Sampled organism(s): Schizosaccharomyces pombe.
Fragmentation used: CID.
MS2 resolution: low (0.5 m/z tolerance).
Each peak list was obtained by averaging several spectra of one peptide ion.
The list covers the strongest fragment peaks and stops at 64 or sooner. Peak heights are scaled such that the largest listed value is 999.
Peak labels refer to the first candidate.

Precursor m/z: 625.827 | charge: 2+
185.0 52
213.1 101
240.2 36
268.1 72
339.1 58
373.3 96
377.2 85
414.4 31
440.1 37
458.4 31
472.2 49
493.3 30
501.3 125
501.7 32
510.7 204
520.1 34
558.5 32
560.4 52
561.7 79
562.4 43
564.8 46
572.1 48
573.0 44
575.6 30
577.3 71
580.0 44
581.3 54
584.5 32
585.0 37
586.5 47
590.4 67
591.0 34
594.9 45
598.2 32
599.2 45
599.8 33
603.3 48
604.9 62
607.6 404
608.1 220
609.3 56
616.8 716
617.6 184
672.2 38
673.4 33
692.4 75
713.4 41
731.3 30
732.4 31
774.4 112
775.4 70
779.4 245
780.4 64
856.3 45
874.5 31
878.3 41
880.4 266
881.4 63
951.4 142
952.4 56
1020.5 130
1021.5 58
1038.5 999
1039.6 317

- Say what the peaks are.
  377.2  y3
577.3  y5
692.4  y6
779.4  y7
880.4  y8
951.4  y9
1038.5  y10
213.1  b2
874.5  b9
1020.5  y10-H2O
510.7  y10-H2O^2
616.8  precursor-H2O^2
780.4  y7 iso1
881.4  y8 iso1
952.4  y9 iso1
1039.6  y10 iso1

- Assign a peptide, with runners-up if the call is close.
  IVSATSDSITEK
Reliability: 99%

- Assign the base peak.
  m/z: 1038.5 | Ion: y10 | Description: the last 10 residues (SATSDSITEK), charge 1+

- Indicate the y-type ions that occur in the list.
  y3, y5, y6, y7, y8, y9 and y10.